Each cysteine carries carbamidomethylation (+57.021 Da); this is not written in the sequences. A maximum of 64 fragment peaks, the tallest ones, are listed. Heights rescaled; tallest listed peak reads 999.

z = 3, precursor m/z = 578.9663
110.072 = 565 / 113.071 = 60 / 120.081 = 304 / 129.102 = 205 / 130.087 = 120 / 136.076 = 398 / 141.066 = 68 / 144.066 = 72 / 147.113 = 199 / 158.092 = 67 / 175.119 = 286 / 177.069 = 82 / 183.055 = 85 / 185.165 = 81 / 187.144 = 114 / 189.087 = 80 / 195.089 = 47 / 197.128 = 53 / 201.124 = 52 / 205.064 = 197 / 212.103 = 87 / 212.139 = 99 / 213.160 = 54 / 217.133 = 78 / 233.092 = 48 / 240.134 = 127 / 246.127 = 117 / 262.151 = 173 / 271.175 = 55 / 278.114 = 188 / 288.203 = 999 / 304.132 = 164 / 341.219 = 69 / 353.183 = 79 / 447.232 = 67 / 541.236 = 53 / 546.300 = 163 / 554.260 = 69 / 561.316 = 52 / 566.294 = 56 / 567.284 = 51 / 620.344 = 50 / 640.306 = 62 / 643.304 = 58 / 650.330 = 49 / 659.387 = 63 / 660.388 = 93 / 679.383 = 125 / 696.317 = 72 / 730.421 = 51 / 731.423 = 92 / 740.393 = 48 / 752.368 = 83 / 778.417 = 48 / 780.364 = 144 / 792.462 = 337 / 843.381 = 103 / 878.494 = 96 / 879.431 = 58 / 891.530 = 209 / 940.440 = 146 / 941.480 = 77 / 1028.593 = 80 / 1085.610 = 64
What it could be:
1) M(+15.99)GVGTSTGHVLLYDIR - high, 99%
Mods: oxidation on M1; Chemical formula: C75H123N21O24S; Precursor mass error: +0.0 ppm; Matched intensity: 54%; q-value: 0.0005; Measured neutral mass: 1733.877 Da; Order taken from the database: M1-G2, G4-T7, Y13-D14
Peak identities: 175.119 [y1], 288.203 [y2], 566.294 [y4], 679.383 [y5], 792.462 [y6], 891.530 [y7], 1028.593 [y8], 1085.610 [y9], 205.064 [b2], 304.132 [b3], 158.092 [y1-NH3], 271.175 [y2-NH3], 141.066 [b2-CH4SO], 240.134 [b3-CH4SO], 643.304 [b8-CH4SO], 780.364 [b9-CH4SO], 879.431 [b10-CH4SO], 177.069 [a2], 185.165 [internal VL-CO], 189.087 [internal TS], 195.089 [internal GH], 213.160 [internal VL], 110.072 [imm H], 136.076 [imm Y]

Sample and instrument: The study's record names Spodoptera frugiperda and Trichoplusia ni. Conditions of this sample: strain: Sf21; material: cells; extract: tryptic peptides, high pH reversed-phase prefractionated; method: MaxQuant Andromeda peak list, HCD FTMS. enzyme=trypsin. The software merged each recognised isotope cluster into one peak at charge 1.